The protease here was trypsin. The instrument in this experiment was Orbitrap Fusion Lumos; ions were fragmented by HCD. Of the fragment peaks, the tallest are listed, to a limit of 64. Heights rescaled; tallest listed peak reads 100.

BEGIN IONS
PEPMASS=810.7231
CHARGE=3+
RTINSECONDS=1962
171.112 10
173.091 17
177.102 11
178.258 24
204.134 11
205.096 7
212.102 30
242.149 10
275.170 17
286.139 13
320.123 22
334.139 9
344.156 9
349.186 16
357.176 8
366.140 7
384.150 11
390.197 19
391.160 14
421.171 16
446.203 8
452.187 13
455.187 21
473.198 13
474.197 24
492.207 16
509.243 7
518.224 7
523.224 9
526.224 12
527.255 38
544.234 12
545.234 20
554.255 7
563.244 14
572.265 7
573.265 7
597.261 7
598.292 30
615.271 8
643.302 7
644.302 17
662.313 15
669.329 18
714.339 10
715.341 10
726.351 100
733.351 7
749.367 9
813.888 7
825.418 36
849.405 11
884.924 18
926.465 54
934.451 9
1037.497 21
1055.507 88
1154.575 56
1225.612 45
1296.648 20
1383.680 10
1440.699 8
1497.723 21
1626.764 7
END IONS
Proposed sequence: ATGFDAVAAEGGSAAVETVGAAHDAGK
Confidence: very strong
Runners-up: nothing close
Modifications: none; Calculated monoisotopic mass: 2429.1459 Da; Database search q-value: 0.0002; Order not shown by the fragments: A1-T2, G3-D5, G26-K27
Fragment assignments:
* 171.112 = int(AV)
* 173.091 = b2
* 177.102 = int(GF-28)
* 204.134 = y2
* 205.096 = int(GF)
* 212.102 = b3-18
* 242.149 = int(AVA)
* 275.170 = y3
* 286.139 = int(DAV)
* 320.123 = int(GFD)
* 334.139 = int(FDA)
* 357.176 = int(DAVA)
* 390.197 = y4
* 391.160 = int(GFDA)
* 421.171 = int(TGFD)
* 474.197 = b5-18
* 492.207 = b5
* 509.243 = y5-18
* 527.255 = y5
* 545.234 = b6-18
* 563.244 = b6
* 598.292 = y6
* 644.302 = b7-18
* 662.313 = b7
* 669.329 = y7
* 715.341 = b8-18
* 726.351 = y8
* 733.351 = b8
* 749.367 = y17^2
* 813.888 = y18^2
* 825.418 = y9
* 849.405 = y19^2
* 884.924 = y20^2
* 926.465 = y10
* 934.451 = y21^2
* 1037.497 = y11-18
* 1055.507 = y11
* 1154.575 = y12
* 1225.612 = y13
* 1296.648 = y14
* 1383.680 = y15
* 1440.699 = y16
* 1497.723 = y17
* 1626.764 = y18